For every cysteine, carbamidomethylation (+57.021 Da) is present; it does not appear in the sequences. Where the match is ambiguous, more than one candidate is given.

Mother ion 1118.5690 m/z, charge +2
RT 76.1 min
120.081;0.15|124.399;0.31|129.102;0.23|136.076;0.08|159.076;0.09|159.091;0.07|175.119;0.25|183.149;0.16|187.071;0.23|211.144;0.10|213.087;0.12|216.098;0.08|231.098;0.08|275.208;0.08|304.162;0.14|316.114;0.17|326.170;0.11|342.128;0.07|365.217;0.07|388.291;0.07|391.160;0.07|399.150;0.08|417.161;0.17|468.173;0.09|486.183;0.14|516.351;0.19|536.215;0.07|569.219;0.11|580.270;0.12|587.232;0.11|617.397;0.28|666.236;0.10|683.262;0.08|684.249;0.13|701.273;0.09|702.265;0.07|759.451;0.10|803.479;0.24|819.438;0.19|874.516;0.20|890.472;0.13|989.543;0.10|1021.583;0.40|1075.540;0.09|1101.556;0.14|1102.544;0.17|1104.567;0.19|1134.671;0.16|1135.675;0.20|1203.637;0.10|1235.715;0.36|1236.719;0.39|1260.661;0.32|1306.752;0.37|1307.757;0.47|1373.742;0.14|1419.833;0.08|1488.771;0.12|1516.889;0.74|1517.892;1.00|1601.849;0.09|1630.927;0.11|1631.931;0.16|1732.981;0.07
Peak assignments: y1 (175.119) | y7 (819.438) | y8 (890.472) | y9 (989.543) | y10 (1104.567) | y11 (1203.637) | y12 (1260.661) | y13 (1373.742) | y14 (1488.771) | y15 (1601.849) | b5 (536.215) | imm(F) (120.081)
Match: MAGFEVLDLGVDVAPETFVAR (99%)
Modified residues: none; Theoretical neutral mass: 2235.1246 Da; Mass error: -0.5 ppm; Matched intensity: 16%; Cleavages seen: 11 of 20; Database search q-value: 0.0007; Neutral mass: 2235.123 Da; Order not shown by the fragments: M1-E5, P15-A20

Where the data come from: The proteins had been digested by trypsin. Instrument = Orbitrap Exploris 480; fragmentation = HCD.